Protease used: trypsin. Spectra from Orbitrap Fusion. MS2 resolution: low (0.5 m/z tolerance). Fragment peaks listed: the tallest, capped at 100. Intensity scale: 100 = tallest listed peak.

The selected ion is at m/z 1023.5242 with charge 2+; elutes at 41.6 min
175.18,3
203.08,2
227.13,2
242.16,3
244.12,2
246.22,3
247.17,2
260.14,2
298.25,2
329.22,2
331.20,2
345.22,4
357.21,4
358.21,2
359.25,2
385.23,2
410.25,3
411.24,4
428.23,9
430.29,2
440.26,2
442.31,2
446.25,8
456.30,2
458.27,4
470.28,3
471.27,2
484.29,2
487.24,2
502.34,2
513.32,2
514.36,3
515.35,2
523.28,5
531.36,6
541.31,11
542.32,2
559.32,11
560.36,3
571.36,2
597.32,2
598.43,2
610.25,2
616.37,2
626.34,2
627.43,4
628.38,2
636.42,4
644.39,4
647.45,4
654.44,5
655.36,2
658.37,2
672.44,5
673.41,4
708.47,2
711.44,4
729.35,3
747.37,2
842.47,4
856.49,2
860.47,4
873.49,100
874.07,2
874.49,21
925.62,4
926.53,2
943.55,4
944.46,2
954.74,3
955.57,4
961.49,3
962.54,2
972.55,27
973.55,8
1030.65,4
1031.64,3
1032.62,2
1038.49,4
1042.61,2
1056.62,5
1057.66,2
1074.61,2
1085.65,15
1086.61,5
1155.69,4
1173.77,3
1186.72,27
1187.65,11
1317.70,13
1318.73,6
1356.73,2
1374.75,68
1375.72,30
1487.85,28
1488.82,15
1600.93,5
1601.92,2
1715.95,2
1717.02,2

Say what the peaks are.
246.22	y2 +AR
359.25	y3 +L
647.45	y5 +C[+57.0215]Q
873.49	y7 +PE
972.55	y8 +V
1085.65	y9 +L
1186.72	y10 +T
1317.70	y11 +M
1374.75	y12 +G
1487.85	y13 +I
1600.93	y14 +I
203.08	b2 +TT
446.25	b5 +GAD
559.32	b6 +I
672.44	b7 +I
729.35	b8 +G
860.47	b9 +M
961.49	b10 +T
1074.61	b11 +L
1173.77	b12 +V
470.28	y4-NH3
856.49	y7-NH3
955.57	y8-NH3
1356.73	y12-H2O
242.16	b3-H2O
428.23	b5-H2O
541.31	b6-H2O
654.44	b7-H2O
711.44	b8-H2O
842.47	b9-H2O
943.55	b10-H2O
1056.62	b11-H2O
1155.69	b12-H2O
531.36	a6
644.39	a7
542.32	b6-H2O isotope
560.36	b6 isotope
655.36	b7-H2O isotope
944.46	b10-H2O isotope
962.54	b10 isotope
973.55	y8 isotope
1057.66	b11-H2O isotope
1086.61	y9 isotope
1187.65	y10 isotope
1318.73	y11 isotope
1375.72	y12 isotope
1488.82	y13 isotope
1601.92	y14 isotope

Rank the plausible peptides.
TTGADIIGMTLVPEC[+57.0215]QLAR
Match probability: 99%
Other possibilities: n/a

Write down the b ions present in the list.
b2, b5, b6, b7, b8, b9, b10, b11 and b12.

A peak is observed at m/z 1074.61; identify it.
The peak at m/z 1074.61 is the ion b11, which here means the first 11 residues (TTGADIIGMTL), charge 1+.